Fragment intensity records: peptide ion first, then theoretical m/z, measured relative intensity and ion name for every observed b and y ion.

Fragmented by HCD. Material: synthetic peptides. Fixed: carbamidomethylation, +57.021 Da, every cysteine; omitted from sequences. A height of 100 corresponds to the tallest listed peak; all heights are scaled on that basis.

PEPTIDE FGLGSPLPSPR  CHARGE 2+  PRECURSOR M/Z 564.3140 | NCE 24
205.097 12 b2
272.172 3 y2
318.181 10 b3
333.700 7 y6 2+
359.204 3 y3
375.203 6 b4
377.216 3 y7 2+
456.257 29 y4
462.235 17 b5
462.269 8 y9 2+
490.780 3 y10 2+
559.287 1 b6
569.341 3 y5
666.393 100 y6
672.372 7 b7
753.425 15 y7
810.447 40 y8
923.531 4 y9
980.552 4 y10

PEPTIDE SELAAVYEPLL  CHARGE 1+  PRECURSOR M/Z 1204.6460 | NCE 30
217.082 17 b2
245.186 23 y2
330.166 43 b3
342.239 100 y3
401.203 40 b4
471.281 13 y4
472.240 93 b5
571.309 50 b6
734.372 14 b7
863.415 6 b8

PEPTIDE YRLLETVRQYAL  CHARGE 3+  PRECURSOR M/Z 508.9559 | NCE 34
132.102 58 y1
203.139 11 y2
320.172 6 b2
338.195 2 b5 2+
388.719 2 b6 2+
433.256 8 b3
516.303 43 b8 2+
546.340 10 b4
580.333 92 b9 2+
650.362 6 y5
661.864 100 b10 2+
675.382 18 b5
697.383 66 b11 2+
749.430 4 y6
776.430 4 b6
850.478 4 y7
875.499 4 b7

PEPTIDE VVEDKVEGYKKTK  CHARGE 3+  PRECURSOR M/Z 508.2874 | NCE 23
147.113 2 y1
199.144 65 b2
248.160 2 y2
328.187 4 b3
362.721 12 y6 2+
400.213 1 b7 2+
427.243 2 y7 2+
443.214 2 b4
476.777 2 y8 2+
540.824 6 y9 2+
598.338 9 y10 2+
662.859 100 y11 2+
688.875 1 b12 2+
712.393 26 y12 2+
799.420 2 b7

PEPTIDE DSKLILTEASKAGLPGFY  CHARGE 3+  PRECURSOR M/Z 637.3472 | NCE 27
182.081 100 y1
329.150 29 y2
331.161 5 b3
386.171 4 y3
386.234 2 b7 2+
444.245 16 b4
450.755 2 b8 2+
483.224 80 y4
486.274 2 b9 2+
557.329 30 b5
596.308 3 y5
629.356 3 b12 2+
657.867 12 b13 2+
670.413 24 b6
714.409 31 b14 2+
724.366 2 y7
762.935 2 b15 2+
771.461 11 b7
791.446 61 b16 2+
852.461 3 y8
864.980 26 b17 2+
900.504 10 b8
939.493 8 y9
971.541 8 b9
1010.531 4 y10
1058.573 4 b10
1139.573 1 y11
1427.810 1 b14

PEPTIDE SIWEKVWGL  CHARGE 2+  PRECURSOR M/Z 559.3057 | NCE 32
132.102 40 y1
189.123 44 y2
201.123 66 b2
375.203 33 y3
459.248 21 y7 2+
474.271 10 y4
602.366 55 y5
731.409 60 y6
743.409 19 b6
917.488 100 y7
929.488 8 b7
986.509 10 b8

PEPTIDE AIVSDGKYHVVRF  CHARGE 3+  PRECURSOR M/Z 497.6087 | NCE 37
166.086 13 y1
185.128 70 b2
284.197 2 b3
322.187 22 y2
329.195 16 y5 2+
410.727 15 y6 2+
421.256 35 y3
474.774 9 y7 2+
486.256 3 b5
503.285 58 y8 2+
520.324 55 y4
560.799 23 y9 2+
585.319 3 b11 2+
604.315 74 y10 2+
653.849 36 y11 2+
657.383 100 y5
820.446 95 y6
948.541 6 y7
1005.563 17 y8
1120.590 10 y9
1207.622 9 y10

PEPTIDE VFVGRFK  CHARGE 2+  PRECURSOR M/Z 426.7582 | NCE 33
147.113 3 y1
247.144 17 b2
294.181 3 y2
303.690 4 y5 2+
377.224 9 y6 2+
450.282 1 y3
507.304 45 y4
606.372 100 y5
753.441 45 y6

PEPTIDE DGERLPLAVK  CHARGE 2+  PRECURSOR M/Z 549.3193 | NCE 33
147.113 100 y1
173.056 1 b2
246.181 43 y2
286.145 2 b5 2+
302.098 2 b3
317.218 17 y3
334.672 24 b6 2+
391.214 15 b7 2+
398.774 6 y7 2+
426.732 23 b8 2+
430.302 2 y4
458.199 6 b4
476.267 3 b9 2+
491.806 58 y9 2+
571.283 12 b5
640.439 3 y6
668.336 1 b6
781.420 30 b7
852.457 93 b8
951.526 39 b9

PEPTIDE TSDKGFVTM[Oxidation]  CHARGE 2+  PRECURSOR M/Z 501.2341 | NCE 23
166.053 100 y1
189.087 14 b2
267.101 83 y2
304.114 2 b3
366.169 9 y3
418.711 5 b8 2+
432.209 3 b4
450.710 2 y8 2+
489.230 2 b5
570.259 2 y5
636.299 17 b6
698.354 2 y6
735.367 78 b7
813.381 24 y7
836.415 63 b8
900.413 9 y8